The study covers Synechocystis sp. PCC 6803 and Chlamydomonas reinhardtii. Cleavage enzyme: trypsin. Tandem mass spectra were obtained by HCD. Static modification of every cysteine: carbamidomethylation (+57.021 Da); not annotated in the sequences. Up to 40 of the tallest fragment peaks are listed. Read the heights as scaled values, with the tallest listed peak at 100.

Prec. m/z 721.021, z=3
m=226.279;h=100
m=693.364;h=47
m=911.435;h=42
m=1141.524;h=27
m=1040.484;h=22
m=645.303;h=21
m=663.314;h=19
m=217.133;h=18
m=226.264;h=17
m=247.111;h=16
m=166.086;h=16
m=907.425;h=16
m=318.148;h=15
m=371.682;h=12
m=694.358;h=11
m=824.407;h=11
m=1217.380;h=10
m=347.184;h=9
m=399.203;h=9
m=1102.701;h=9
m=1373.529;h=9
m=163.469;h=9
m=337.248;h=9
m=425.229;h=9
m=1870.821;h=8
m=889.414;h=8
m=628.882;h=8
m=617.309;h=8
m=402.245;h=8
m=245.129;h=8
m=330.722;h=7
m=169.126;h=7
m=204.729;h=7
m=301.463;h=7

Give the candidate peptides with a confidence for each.
VM(ox)APFTPFLTESMYQNLR
Estimated probability: 99%

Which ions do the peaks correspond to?
402.245  y3
693.364  y5
347.184  y5++
824.407  y6
911.435  y7
1040.484  y8
1141.524  y9
247.111  b2
318.148  b3
663.314  b6
907.425  b8
645.303  b6-H2O
889.414  b8-H2O
217.133  internal PF-CO
245.129  internal PF

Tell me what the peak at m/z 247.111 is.
What appears at m/z 247.111 is b2, namely the first 2 residues (VM), charge 1+.

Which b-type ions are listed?
b2, b3, b6 and b8.